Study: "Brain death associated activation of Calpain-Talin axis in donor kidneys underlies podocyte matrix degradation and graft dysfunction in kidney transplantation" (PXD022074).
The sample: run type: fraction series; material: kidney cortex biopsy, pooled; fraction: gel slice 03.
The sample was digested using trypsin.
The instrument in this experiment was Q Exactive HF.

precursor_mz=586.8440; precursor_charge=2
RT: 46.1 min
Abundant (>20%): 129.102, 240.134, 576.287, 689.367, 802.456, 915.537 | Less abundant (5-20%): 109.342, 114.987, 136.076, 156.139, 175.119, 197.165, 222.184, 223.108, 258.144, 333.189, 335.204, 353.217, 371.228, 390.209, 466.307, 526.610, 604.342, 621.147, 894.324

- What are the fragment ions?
  y1 175.119, y3 390.209, y4 576.287, y5 689.367, y6 802.456, y7 915.537, b2 258.144, b3 371.228, b2-H2O 240.134, b3-H2O 353.217

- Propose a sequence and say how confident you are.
  EKLLLWSQR
P(correct): 99%
Alternatives: none close

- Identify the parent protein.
  Plectin (PLEC, Q15149), residues 299 to 307.

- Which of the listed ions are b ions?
  b2 and b3.